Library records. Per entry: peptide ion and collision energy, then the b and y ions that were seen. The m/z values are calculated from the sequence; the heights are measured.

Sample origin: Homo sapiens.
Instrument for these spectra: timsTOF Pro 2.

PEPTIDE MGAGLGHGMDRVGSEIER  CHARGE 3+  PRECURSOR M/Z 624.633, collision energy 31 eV
1239.572 (85) b13
945.511 (189) y8
927.381 (128) b10
870.926 (634) y17++
849.390 (61) b17++
842.415 (344) y16++
812.354 (155) b9
806.897 (244) y15++
789.410 (67) y7
784.869 (110) b16++
778.386 (195) y14++
728.327 (34) b15++
721.844 (999) y13++
693.333 (472) y12++
690.342 (30) y6
681.314 (64) b8
633.320 (40) y5
624.804 (859) y11++
624.292 (250) b7
596.293 (235) y10++
591.779 (100) b12++
546.288 (183) y4
542.245 (43) b11++
530.773 (161) y9++
487.233 (67) b6
473.259 (500) y8++
430.212 (174) b5
417.246 (149) y3
395.209 (146) y7++
317.128 (100) b4
304.162 (73) y2
260.106 (43) b3

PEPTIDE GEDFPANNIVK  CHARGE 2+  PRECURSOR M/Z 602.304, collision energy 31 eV
1017.536 (76) y9
902.509 (73) y8
755.441 (999) y7
658.388 (219) y6
587.351 (133) y5
473.308 (92) y4
449.167 (228) b4
302.098 (32) b3
246.181 (120) y2

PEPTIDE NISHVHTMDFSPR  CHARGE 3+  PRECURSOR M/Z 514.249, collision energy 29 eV
1089.515 (779) y9
990.446 (999) y8
853.387 (691) y7
752.340 (309) y6
657.306 (896) y11++
621.299 (162) y5
613.790 (147) y10++
551.294 (353) b5
545.261 (176) y9++
506.272 (162) y4
495.727 (779) y8++
395.204 (749) b7++
272.172 (338) y2